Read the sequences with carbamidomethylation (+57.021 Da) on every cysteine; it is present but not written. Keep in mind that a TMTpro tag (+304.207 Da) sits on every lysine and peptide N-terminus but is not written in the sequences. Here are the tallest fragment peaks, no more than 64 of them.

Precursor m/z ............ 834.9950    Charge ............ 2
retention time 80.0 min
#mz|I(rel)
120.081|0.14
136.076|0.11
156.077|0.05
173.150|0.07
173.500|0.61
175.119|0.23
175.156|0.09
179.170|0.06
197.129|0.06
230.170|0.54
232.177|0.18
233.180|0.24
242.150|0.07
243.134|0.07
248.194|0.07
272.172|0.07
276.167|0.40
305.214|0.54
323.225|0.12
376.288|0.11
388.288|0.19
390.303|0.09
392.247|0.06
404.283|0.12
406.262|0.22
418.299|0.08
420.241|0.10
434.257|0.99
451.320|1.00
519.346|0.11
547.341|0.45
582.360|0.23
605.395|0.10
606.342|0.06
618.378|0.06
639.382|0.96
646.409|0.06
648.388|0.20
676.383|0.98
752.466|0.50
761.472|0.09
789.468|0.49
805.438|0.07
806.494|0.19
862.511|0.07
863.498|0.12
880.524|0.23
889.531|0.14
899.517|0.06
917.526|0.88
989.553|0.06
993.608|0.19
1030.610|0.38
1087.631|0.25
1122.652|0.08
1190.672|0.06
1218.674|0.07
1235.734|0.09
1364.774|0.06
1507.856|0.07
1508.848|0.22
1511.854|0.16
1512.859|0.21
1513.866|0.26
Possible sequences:
1) ELELQIGMK	0.99
Modified residues: only the fixed ones | Formula: C62[13C]14H131N13[15N]4O21S | Calculated mass: 1667.9777 Da | Matched intensity: 64% | Bonds covered: 8 of 8 | From protein: RUN and FYVE domain-containing protein 1 (Rufy1, F1LR42) | Protein's organism: Rattus norvegicus | Residues the ladder does not order: none
Annotated peaks: 242.150: int LQ | 243.134: int LE | 305.214: cleaved tag | 406.262: a1 | 434.257: b1 | 451.320: y1 | 519.346: a2 | 547.341: b2 | 582.360: y2 | 618.378: y8^2 | 639.382: y3 | 648.388: a3 | 676.383: b3 | 752.466: y4 | 761.472: a4 | 789.468: b4 | 863.498: y5-NH3 | 880.524: y5 | 889.531: a5 | 899.517: b5-H2O | 917.526: b5 | 993.608: y6 | 1030.610: b6 | 1087.631: b7 | 1122.652: y7 | 1190.672: a8 | 1218.674: b8 | 1235.734: y8

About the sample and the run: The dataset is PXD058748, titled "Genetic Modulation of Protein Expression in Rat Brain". The sample was taken from Rattus norvegicus. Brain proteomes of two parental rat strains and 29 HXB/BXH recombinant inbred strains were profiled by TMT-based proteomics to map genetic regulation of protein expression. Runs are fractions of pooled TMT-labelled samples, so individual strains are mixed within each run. The sample: material: whole brain. Proteolysis: trypsin. Instrument used: Orbitrap Fusion. Fragmentation used: HCD.